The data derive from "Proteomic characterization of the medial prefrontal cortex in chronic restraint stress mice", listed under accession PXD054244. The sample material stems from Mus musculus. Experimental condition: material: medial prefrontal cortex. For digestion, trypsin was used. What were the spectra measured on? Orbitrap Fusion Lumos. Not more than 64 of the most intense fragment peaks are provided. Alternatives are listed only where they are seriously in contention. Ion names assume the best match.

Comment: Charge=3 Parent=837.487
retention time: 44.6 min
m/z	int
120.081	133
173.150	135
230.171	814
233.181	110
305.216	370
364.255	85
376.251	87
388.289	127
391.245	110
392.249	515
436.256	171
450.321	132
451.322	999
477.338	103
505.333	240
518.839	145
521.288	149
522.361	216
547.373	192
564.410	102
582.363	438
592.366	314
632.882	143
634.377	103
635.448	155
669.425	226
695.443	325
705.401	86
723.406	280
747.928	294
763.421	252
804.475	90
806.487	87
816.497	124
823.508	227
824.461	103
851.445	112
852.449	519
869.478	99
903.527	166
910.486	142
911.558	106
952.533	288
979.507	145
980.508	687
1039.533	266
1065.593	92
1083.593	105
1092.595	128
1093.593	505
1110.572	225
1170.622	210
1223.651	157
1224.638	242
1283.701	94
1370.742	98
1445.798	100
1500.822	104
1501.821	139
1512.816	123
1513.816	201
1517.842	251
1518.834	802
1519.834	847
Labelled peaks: y1 = 451.322, y2 = 522.361, y3 = 669.425, y4 = 816.497, y5 = 903.527, b1 = 376.251, b4++ = 518.839, b6++ = 632.882, b8++ = 747.928, b9++ = 804.475, y2-NH3 = 505.333, immonium F = 120.081, tag ion = 305.216
Suggested sequence: [+304.2071]-AK[+304.2071]LDNNTELSFFAK[+304.2071]
Posterior probability: 99%
Modified residues: a TMTpro tag on the N-terminus, a TMTpro tag on K2 and a TMTpro tag on K14 | Chemical formula: C96[13C]21H187N21[15N]6O32 | Matched intensity: 21% | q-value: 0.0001 | From protein: Isocitrate dehydrogenase [NADP] cytoplasmic (Idh1, O88844) | Organism: Mus musculus | Observed mass: 2509.439 Da